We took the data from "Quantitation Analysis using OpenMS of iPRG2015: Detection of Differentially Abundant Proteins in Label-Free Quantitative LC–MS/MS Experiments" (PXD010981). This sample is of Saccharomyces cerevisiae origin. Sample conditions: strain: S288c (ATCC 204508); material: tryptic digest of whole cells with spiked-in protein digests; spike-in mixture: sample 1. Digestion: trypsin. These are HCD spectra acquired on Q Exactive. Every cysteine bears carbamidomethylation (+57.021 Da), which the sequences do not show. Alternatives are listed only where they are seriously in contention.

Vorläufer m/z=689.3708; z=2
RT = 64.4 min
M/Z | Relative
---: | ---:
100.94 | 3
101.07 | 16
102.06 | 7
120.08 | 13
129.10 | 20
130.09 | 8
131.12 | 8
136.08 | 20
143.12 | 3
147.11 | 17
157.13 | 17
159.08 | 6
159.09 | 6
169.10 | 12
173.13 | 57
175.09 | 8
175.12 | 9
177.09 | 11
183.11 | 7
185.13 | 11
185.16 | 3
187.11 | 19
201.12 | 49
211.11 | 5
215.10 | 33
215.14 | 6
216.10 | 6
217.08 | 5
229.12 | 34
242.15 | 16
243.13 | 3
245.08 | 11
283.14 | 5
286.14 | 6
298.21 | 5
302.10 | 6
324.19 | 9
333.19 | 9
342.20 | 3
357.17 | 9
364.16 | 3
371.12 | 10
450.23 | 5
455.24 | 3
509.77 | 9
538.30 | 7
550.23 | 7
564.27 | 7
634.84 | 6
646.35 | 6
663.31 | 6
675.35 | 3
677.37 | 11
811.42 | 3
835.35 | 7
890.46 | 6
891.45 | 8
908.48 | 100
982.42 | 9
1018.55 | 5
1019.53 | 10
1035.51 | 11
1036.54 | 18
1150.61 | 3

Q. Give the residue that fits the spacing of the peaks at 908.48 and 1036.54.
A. The separation is 128.06, consistent with glutamine (Q) at residue mass 128.06.

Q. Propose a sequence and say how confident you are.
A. EVIQPSSVSLYR (confidence 0.99)

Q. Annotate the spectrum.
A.
175.12,y1
538.30,y4
811.42,y7
908.48,y8
1036.54,y9
229.12,b2
342.20,b3
891.45,y8-NH3
509.77,y9-H2O++
211.11,b2-H2O
324.19,b3-H2O
102.06,a1
201.12,a2
101.07,immonium Q
136.08,immonium Y

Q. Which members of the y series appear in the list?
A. y1, y4, y7, y8 and y9.

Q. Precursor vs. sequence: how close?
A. Using the theoretical m/z of 689.3723, one obtains an error of -2.1 ppm.

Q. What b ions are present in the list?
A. b2 and b3.

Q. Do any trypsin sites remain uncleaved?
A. None.